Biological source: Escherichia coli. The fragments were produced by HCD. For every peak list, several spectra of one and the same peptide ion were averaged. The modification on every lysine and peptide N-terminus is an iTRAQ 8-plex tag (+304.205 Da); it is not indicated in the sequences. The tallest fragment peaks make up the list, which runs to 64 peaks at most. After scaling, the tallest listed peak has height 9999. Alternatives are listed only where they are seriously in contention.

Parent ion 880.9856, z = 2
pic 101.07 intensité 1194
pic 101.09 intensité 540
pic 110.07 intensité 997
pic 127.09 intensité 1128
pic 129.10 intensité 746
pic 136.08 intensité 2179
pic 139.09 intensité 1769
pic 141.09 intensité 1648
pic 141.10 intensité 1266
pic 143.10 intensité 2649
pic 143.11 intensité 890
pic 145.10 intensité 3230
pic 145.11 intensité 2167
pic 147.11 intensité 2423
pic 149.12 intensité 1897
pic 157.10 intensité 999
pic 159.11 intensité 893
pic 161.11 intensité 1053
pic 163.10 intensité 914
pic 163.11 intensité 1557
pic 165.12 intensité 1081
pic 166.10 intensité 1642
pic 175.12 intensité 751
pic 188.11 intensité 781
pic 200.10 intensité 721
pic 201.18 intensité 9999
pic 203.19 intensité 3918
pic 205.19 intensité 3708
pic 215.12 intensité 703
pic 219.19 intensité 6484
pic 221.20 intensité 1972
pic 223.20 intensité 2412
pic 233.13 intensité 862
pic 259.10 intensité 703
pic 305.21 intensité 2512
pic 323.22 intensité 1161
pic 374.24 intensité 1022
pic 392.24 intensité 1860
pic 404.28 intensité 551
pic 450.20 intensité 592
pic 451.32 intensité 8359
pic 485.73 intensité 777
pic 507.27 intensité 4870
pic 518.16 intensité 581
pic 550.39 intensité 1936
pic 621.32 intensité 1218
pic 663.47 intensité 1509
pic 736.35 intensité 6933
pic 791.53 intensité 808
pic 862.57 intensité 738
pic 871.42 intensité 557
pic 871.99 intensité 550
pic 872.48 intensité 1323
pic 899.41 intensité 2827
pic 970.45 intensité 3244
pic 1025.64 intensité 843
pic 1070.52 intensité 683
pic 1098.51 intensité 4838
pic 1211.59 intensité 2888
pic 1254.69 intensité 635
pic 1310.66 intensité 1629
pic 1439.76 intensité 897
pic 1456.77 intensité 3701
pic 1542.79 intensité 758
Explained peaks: y1 at 451.32, b4 at 736.35, b2 at 507.27, b7 at 1098.51, b6 at 970.45, b8 at 1211.59, b5 at 899.41, intact tag at 305.21, immonium Y at 136.08, y2 at 550.39, b1 at 392.24, b9 at 1310.66, y3 at 663.47, p-17^2 at 872.48, b3 at 621.32, immonium Q at 101.07, y6 at 1025.64, y4 at 791.53, y5 at 862.57, a7 at 1070.52, y8 at 1254.69, a5 at 871.42, p-18^2 at 871.99
Best hit: SDNDYAQLVK
Conf.: 99%
Lower-ranked matches: -
PTMs: only the fixed ones
Formula: C63[13C]14H125N19[15N]2O25
Calculated mass: 1759.9566 Da
Explained intensity: 43%
Backbone bonds with an ion: 9 of 9
Protein match: Xaa-Pro dipeptidase (pepQ, P21165)
Taxon: Escherichia coli
Residues the ladder does not order: none